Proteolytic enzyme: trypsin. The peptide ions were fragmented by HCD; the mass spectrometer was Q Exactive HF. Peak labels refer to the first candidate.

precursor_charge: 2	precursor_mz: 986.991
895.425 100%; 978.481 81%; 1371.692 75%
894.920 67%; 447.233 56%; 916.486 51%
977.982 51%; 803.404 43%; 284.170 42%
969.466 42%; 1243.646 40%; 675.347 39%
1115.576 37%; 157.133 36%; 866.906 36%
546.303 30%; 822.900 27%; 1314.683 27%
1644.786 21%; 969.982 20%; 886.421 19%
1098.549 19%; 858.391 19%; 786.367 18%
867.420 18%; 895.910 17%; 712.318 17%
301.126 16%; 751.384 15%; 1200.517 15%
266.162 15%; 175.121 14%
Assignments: 284.170 y2 +HK; 447.233 y3 +Y; 546.303 y4 +V; 675.347 y5 +E; 803.404 y6 +Q; 916.486 y7 +L; 1115.576 y9 +QA; 1243.646 y10 +Q; 1314.683 y11 +A; 1371.692 y12 +G; 1644.786 y15 +GSE; 822.900 y15 2+; 894.920 y17 2+ +GS; 858.391 b10; 266.162 y2-H2O; 786.367 y6-NH3; 1098.549 y9-NH3; 886.421 y17-NH3 2+; 712.318 b9-H2O; 157.133 a2; 977.982 parent-H2O 2+; 978.481 parent-NH3 2+; 301.126 internal-YH; 895.425 y17 2+ M+1
Ranked matches:
  AIGSGSEGAQQALQEVYHK	very high, 99%
Molecular formula: C84H133N25O30; Calculated monoisotopic mass: 1971.9650 Da; Cleavages seen: 12 of 18; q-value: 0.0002; Precursor neutral mass: 1971.967 Da